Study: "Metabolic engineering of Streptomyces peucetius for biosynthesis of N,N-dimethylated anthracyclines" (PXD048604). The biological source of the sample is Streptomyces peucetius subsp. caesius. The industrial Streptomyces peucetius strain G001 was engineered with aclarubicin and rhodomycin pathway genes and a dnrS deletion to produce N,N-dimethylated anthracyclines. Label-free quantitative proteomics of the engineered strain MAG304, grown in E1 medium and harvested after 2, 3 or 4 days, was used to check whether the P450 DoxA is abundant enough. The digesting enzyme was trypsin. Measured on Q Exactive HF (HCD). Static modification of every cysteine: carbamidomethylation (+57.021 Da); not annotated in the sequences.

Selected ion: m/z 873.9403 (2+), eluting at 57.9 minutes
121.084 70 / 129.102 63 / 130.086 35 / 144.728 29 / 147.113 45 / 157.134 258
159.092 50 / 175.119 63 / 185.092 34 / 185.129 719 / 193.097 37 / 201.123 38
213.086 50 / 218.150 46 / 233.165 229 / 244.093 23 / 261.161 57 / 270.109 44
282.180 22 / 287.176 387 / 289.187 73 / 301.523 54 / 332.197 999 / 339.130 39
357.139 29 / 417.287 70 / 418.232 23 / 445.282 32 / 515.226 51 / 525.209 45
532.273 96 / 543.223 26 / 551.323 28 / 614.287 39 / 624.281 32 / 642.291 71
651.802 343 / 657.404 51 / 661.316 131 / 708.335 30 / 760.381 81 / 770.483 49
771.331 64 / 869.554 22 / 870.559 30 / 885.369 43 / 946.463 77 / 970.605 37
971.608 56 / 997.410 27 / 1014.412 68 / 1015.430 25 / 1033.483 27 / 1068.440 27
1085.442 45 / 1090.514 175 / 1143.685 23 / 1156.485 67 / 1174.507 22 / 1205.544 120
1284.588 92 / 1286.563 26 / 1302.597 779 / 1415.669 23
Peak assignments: 129.102 -> y1-18, 130.086 -> y1-17, 147.113 -> y1, 157.134 -> a2, 159.092 -> imm W, 185.092 -> internal-PN[Deamidated]-28, 185.129 -> b2, 201.123 -> y2-17, 213.086 -> internal-PN[Deamidated], 218.150 -> y2, 233.165 -> internal-LF-28, 244.093 -> internal-EN, 261.161 -> internal-LF, 270.109 -> internal-PN[Deamidated]G, 289.187 -> y3, 332.197 -> b3, 357.139 -> internal-PN[Deamidated]GS, 417.287 -> a4, 418.232 -> y4, 445.282 -> b4, 532.273 -> y5, 543.223 -> internal-PN[Deamidated]GSW, 642.291 -> internal-PN[Deamidated]GSWV, 651.802 -> y12^2, 661.316 -> y6, 760.381 -> y7, 946.463 -> y8, 1090.514 -> y10, 1205.544 -> y11, 1284.588 -> y12-18, 1302.597 -> y12, 1415.669 -> y13
What it could be:
#1 ALFIPN[Deamidated]GSWVENEAAK, firm, 99%
PTMs: deamidation on N6
Elemental formula: C80H119N19O25
Mass error: +2.1 ppm
Share of listed intensity explained: 75%
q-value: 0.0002
Neutral mass: 1745.866 Da